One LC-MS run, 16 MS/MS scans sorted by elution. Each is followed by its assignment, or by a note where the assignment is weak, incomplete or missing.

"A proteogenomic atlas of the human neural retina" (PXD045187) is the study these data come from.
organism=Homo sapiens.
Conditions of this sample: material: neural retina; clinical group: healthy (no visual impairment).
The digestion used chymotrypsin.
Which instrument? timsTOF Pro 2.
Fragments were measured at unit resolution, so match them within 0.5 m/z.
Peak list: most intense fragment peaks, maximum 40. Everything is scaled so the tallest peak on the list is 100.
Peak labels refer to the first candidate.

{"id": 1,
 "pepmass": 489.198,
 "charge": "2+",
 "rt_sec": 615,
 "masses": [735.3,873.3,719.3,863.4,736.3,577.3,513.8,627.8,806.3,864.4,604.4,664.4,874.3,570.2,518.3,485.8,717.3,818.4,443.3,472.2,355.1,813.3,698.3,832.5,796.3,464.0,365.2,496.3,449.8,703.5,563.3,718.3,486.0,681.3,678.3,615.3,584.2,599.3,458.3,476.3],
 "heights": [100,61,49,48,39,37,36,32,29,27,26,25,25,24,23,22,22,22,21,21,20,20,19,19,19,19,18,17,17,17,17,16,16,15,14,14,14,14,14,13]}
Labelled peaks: 518.3 = y4, 678.3 = y5, 735.3 = y6, 806.3 = y7, 863.4 = y8, 698.3 = b7, 717.3 = y6-18, 681.3 = b7-17, 736.3 = y6 iso1, 864.4 = y8 iso1
Top candidate: NGAGC[Carbamidomethyl]HTNF
Confidence in the match: 99%
Could also be: none found
Modified residues: carbamidomethylation on C5 | Cleavages seen: 6 of 8 | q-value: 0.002

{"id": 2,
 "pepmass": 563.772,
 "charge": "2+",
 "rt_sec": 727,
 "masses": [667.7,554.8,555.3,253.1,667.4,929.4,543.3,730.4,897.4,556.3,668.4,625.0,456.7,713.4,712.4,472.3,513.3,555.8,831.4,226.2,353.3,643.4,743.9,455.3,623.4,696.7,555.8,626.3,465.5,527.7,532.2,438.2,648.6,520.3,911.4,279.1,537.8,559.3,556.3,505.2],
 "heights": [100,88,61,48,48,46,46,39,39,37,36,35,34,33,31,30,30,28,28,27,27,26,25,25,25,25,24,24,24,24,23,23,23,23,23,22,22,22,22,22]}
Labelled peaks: 712.4 = y6, 897.4 = y8, 643.4 = b6, 730.4 = b7, 831.4 = b8, 279.1 = y2-17, 513.3 = b5-17, 626.3 = b6-17, 713.4 = b7-17, 554.8 = prec-18^2
Top candidate: QTGKDISTNY
Confidence in the match: 95%
Could also be: none found
Modified residues: none | Cleavages seen: 5 of 9 | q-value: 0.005

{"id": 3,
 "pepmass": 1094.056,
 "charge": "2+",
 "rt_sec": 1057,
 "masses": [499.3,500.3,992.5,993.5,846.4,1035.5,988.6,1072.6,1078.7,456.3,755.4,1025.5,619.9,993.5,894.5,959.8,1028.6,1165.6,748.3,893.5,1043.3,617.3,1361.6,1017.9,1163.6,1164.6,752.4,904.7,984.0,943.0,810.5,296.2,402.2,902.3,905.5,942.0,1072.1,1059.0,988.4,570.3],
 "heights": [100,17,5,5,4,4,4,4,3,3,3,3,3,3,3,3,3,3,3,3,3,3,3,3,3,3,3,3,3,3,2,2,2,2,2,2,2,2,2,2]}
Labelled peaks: 402.2 = y4, 499.3 = y5, 570.3 = y6, 810.5 = b8, 1035.5 = b10, 1163.6 = b11, 752.4 = y8-17, 500.3 = y5 iso1
Top candidate: RLPSPTSAPQQPASQAAPPTQG
Confidence in the match: 90%
Could also be: none found
Modified residues: none | Cleavages seen: 6 of 21

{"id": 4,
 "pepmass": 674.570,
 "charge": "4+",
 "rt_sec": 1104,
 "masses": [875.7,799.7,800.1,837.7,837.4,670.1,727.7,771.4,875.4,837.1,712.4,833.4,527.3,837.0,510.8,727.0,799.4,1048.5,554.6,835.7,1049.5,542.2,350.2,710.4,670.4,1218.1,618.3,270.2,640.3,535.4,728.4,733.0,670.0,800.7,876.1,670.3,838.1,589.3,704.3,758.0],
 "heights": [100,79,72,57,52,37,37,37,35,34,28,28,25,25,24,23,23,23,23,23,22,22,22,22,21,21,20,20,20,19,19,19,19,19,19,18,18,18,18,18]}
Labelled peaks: no assignments
Top candidate: unknown

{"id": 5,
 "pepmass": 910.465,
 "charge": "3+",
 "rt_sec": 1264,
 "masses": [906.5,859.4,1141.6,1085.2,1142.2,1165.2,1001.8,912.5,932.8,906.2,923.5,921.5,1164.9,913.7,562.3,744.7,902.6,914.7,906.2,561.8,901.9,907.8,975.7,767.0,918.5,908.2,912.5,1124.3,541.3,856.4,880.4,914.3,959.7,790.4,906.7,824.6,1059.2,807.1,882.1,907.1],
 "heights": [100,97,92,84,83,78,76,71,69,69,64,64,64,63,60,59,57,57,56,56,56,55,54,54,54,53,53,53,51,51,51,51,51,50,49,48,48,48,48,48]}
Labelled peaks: no assignments
Top candidate: none found

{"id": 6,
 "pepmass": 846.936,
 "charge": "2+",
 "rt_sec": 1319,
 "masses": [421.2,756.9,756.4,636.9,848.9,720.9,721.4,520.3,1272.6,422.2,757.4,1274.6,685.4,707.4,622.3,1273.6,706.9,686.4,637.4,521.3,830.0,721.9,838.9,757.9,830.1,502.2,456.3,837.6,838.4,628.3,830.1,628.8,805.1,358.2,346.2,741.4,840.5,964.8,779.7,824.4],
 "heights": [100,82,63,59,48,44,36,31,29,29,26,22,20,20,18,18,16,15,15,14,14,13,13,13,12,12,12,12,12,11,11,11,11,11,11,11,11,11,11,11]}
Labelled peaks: 421.2 = y4, 520.3 = y5, 456.3 = b4, 685.4 = b6, 1272.6 = b11, 636.9 = b11^2, 720.9 = b13^2, 756.4 = b14^2, 502.2 = y5-18, 824.4 = b7-17, 422.2 = y4 iso1, 1273.6 = b11 iso1
Top candidate: KVEVNDRQGFVPAAY
Confidence in the match: 90%
Could also be: none found
Modified residues: none | Cleavages seen: 6 of 14 | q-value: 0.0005

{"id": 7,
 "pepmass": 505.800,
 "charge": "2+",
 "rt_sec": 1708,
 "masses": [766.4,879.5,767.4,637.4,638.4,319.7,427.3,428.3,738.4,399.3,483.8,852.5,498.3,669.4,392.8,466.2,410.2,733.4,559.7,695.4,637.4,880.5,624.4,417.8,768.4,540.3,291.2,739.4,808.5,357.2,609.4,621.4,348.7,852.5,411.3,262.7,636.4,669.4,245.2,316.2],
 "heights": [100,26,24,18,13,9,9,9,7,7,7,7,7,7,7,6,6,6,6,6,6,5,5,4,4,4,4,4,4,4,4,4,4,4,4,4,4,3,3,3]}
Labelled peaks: 245.2 = y2, 852.5 = y8, 357.2 = b4, 669.4 = b7, 766.4 = b8, 879.5 = b9, 636.4 = y6-18, 637.4 = y6-17, 738.4 = a8, 767.4 = b8 iso1, 880.5 = b9 iso1
Top candidate: ASVVNPTPLL
Confidence in the match: 80%
Could also be: none found

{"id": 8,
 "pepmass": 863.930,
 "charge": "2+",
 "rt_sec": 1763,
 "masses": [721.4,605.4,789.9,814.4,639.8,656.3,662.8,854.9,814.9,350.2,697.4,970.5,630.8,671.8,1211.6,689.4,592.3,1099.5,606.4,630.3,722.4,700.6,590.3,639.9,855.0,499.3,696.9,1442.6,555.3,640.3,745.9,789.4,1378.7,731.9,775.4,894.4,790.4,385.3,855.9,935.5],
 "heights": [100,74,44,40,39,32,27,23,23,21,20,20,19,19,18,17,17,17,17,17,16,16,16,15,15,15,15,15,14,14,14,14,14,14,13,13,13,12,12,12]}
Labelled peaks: no assignments
Top candidate: no reliable match

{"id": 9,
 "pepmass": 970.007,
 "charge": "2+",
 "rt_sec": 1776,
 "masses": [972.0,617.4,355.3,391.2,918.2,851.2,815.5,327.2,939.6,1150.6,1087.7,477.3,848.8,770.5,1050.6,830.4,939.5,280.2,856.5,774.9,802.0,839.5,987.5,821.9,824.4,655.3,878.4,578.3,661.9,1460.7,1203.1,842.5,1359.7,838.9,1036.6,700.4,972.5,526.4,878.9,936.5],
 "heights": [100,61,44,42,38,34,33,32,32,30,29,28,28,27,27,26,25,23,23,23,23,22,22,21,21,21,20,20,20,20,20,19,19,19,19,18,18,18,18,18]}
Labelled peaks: 936.5 = y7, 1150.6 = y9, 661.9 = y11^2, 774.9 = y13^2, 838.9 = y14^2, 391.2 = b3, 617.4 = b5, 1359.7 = b12
Top candidate: VYQLIGDDVKVERIEY
Confidence in the match: 85%
Could also be: none found
Modified residues: none | Cleavages seen: 6 of 15 | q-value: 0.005

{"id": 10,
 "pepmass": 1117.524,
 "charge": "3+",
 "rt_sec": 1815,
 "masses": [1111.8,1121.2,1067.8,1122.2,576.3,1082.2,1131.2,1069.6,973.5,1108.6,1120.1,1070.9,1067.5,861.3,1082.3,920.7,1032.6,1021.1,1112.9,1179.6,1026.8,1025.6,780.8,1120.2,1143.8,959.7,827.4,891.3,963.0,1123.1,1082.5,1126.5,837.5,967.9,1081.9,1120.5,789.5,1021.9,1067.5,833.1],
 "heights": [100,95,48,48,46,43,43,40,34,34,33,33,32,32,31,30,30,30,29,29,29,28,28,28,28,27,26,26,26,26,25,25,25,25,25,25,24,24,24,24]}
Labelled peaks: no assignments
Top candidate: no confident match

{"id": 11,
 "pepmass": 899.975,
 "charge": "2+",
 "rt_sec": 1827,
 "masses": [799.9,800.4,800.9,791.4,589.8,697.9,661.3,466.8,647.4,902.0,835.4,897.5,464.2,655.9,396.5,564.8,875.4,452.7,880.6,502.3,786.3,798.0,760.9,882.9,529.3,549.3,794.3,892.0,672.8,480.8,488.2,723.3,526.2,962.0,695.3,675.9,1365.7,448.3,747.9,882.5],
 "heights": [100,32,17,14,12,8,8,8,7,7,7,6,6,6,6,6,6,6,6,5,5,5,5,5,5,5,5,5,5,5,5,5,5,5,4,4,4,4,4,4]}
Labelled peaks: 661.3 = y5, 835.4 = y7, 488.2 = y4-17
Top candidate: RRSRSGTYSSRSRSR
Confidence in the match: 80%
Could also be: none found

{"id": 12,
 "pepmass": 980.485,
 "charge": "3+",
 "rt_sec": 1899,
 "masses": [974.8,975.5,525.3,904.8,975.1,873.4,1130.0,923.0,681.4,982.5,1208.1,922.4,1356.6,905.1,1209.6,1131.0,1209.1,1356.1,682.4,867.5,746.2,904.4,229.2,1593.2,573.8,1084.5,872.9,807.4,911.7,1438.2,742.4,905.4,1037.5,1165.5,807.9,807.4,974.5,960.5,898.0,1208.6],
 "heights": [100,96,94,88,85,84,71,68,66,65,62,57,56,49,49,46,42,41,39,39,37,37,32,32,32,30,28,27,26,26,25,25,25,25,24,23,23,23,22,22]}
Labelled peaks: 229.2 = y2, 525.3 = y5, 681.4 = y6, 867.5 = y7, 898.0 = y15^2, 1084.5 = y19^2, 807.4 = b14^2, 872.9 = b15^2, 922.4 = b16^2, 1037.5 = b18^2, 1130.0 = b19^2, 1208.1 = b20^2, 1356.6 = b23^2, 904.8 = b23^3, 974.8 = prec-18^3
Top candidate: RKLNFNGEGEPEELMVDNWRPAQPL
Confidence in the match: 90%
Could also be: none found
Modified residues: none | Cleavages seen: 9 of 24 | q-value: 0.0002

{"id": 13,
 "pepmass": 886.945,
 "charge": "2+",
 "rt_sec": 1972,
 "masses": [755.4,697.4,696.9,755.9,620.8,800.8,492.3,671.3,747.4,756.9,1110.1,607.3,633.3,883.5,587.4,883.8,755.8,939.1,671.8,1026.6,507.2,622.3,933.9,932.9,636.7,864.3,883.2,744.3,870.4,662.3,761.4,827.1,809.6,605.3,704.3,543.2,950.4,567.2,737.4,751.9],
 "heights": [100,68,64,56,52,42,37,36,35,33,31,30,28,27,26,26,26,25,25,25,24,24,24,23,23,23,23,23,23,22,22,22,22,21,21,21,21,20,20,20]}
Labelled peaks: no assignments
Top candidate: no peptide assigned

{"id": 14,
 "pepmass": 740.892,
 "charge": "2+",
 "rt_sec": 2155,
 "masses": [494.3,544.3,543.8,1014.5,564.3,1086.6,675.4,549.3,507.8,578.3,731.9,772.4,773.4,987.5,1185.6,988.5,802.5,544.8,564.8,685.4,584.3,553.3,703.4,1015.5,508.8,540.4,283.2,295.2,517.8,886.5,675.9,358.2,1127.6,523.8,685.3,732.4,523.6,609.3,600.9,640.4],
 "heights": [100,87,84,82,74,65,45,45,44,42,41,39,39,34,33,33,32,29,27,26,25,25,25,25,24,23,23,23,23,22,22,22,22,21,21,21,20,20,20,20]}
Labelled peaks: no assignments
Top candidate: no confident match

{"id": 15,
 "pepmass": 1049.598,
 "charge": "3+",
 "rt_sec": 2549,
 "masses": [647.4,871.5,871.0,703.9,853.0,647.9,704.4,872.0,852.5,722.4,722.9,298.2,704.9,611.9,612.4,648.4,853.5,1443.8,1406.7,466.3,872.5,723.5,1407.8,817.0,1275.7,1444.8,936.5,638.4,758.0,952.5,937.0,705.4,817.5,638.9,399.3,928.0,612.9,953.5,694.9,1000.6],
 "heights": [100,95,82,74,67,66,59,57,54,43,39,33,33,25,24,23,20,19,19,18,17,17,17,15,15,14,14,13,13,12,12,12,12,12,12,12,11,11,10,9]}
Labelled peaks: no assignments
Top candidate: unidentified

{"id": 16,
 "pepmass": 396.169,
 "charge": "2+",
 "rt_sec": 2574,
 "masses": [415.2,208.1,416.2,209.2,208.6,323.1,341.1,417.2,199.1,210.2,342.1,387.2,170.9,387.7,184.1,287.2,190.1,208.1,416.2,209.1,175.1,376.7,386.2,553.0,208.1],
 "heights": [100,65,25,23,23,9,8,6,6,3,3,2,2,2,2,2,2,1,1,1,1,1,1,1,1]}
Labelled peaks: no assignments
Top candidate: no confident match